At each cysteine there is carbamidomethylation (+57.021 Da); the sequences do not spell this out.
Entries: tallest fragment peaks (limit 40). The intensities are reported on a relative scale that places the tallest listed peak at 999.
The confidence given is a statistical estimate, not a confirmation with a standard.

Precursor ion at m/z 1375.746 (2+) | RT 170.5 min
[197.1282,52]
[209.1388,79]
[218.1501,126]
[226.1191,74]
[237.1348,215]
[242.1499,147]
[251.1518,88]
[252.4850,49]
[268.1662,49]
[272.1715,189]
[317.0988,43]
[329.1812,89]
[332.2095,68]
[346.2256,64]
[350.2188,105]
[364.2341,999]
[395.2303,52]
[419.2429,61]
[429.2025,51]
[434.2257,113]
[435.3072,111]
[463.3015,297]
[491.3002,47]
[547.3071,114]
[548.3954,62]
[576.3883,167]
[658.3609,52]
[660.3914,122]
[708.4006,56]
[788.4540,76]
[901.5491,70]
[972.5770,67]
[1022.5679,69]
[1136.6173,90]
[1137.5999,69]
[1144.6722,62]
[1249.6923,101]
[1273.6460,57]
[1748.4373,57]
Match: ILHVLSSSQGNILEDATAIQILSEAK
Certainty: secure
Modifications: none
Elemental formula: C120H204N32O41
Calculated mass: 2749.4862 Da
Explained intensity: 78%
Cleavages seen: 14 of 25
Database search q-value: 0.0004
Protein's organism: Chlamydomonas reinhardtii
Order not shown by the fragments: I1-H3, S6-G10, L13-D15, A16-T17, S23-E24, A25-K26
Ion assignments: 209.1388: int(HV-CO), 218.1501: y2, 237.1348: int(HV), 242.1499: int(IQ), 251.1518: int(LH), 329.1812: y3-H2O, 346.2256: b3-H2O, 350.2188: int(LHV), 364.2341: b3, 429.2025: int(LEDA), 434.2257: y4, 435.3072: a4, 463.3015: b4, 547.3071: y5, 548.3954: a5, 576.3883: b5, 660.3914: y6, 788.4540: y7, 901.5491: y8, 972.5770: y9, 1022.5679: b10, 1136.6173: b11, 1144.6722: y11, 1249.6923: b12

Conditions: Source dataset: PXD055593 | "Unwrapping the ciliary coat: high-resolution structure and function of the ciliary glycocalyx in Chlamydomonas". The biological source of the sample is Chlamydomonas reinhardtii. The study characterises the ciliary glycocalyx of Chlamydomonas reinhardtii, whose main component is the mucin-like glycoprotein FMG1B, using cryo-EM, cryo-ET and proteomics, and compares wild type with fmg1b and fmg1a-fmg1b mutants. The runs deposited here are in-source CID LC-MS/MS analyses of isolated cilia from the wild-type strain, used to identify N-glycosites of FMG1B. The sample: strain: M32; genotype: wild type; material: isolated cilia. Digestion was done with trypsin. Mass spectrometer: Q Exactive HF. Fragmentation method: HCD.